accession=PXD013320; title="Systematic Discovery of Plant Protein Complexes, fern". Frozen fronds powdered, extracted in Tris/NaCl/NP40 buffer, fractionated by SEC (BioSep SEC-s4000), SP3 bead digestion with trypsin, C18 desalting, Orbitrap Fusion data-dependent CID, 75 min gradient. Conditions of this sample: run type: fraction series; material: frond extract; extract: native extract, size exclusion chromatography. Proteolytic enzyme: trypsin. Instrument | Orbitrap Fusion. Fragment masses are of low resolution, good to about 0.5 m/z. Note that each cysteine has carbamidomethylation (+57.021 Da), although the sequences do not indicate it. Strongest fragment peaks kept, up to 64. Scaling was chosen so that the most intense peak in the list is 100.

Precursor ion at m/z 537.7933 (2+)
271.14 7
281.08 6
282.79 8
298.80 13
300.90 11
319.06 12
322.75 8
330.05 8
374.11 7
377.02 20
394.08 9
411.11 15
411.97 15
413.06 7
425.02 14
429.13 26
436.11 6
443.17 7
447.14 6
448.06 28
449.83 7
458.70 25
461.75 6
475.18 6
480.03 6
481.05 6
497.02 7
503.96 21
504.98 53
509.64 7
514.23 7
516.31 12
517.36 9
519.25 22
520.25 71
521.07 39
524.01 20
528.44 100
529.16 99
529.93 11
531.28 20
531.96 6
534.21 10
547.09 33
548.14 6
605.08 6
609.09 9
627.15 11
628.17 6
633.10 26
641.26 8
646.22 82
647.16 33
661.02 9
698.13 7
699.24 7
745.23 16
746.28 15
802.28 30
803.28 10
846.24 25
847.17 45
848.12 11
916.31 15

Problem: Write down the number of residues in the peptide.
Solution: Its length is 11 residues.

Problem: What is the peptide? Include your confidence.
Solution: ASNGVVVATEK, firm

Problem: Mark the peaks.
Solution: [(330.05, "b4+"), (377.02, "y3+"), (411.11, "b5-H2O+"), (411.97, "b5-NH3+"), (429.13, "b5+"), (448.06, "y4+"), (458.70, "y9++"), (528.44, "precursor-H2O++"), (547.09, "y5+"), (548.14, "y5+ iso1"), (609.09, "b7-H2O+"), (627.15, "b7+"), (646.22, "y6+"), (647.16, "y6+ iso1"), (698.13, "b8+"), (745.23, "y7+"), (802.28, "y8+"), (803.28, "y8+ iso1"), (916.31, "y9+")]

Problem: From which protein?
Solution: Proteasome subunit alpha type (KP509_01G066300, A0A8T2VM49), residues 40 to 50.

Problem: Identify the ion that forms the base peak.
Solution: The ion precursor-H2O++ gives the peak at m/z 528.44; it corresponds to the whole peptide after loss of water.